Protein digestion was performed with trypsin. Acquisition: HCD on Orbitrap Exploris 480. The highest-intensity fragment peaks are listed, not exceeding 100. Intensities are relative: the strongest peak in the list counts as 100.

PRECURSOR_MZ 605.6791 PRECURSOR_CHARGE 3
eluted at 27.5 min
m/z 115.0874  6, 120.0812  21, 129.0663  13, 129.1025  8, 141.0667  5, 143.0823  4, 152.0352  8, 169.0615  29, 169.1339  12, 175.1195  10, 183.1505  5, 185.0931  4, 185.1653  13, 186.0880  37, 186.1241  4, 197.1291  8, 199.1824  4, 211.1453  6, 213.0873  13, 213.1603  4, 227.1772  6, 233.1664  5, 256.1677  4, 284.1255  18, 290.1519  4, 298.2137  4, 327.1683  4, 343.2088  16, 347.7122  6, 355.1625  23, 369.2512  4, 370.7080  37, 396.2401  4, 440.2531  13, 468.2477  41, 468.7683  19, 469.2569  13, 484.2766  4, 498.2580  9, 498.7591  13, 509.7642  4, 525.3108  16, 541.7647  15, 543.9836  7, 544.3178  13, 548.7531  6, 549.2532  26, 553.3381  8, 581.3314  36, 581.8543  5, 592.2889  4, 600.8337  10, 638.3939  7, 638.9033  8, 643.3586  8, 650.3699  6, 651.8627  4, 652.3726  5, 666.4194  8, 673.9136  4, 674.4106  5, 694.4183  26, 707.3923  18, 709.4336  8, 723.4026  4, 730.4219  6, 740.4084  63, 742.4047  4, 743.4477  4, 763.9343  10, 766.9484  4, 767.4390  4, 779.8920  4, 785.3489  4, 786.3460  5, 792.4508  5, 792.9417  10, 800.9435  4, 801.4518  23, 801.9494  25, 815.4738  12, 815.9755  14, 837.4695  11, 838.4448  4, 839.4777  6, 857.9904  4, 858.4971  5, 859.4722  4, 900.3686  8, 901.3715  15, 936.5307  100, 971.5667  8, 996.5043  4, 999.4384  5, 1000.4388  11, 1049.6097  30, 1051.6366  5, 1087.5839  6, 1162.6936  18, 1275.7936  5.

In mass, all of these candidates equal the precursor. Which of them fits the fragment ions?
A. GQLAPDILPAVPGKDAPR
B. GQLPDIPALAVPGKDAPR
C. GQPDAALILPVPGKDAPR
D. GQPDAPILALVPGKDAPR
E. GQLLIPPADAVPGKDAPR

(C)
How many b and y ions match? 9 for A, 8 for B, 19 for C, 11 for D and 8 for E.

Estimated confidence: secure
Explained peaks: {"936.5307": "y9", "740.4084": "y7", "468.2477": "int. PDAAL", "186.0880": "b2", "370.7080": "y7(2+)", "581.3314": "int. PDAALI", "1049.6097": "y10", "169.0615": "b2-NH3", "355.1625": "int. PDAA", "468.7683": "y9(2+)", "284.1255": "int. PDA", "1162.6936": "y11", "525.3108": "y10(2+)", "343.2088": "y3", "815.9755": "y16(2+) M+1", "544.3178": "y16(3+) M+1", "815.4738": "y16(2+)", "175.1195": "y1", "709.4336": "y14(2+)", "643.3586": "y6", "543.9836": "y16(3+)", "638.3939": "y12(2+)", "839.4777": "y8", "581.8543": "y11(2+)", "1275.7936": "y12", "674.4106": "y13(2+) M+1", "369.2512": "int. AALI", "256.1677": "int. AAL", "298.2137": "int. ALI", "673.9136": "y13(2+)", "766.9484": "y15(2+)"}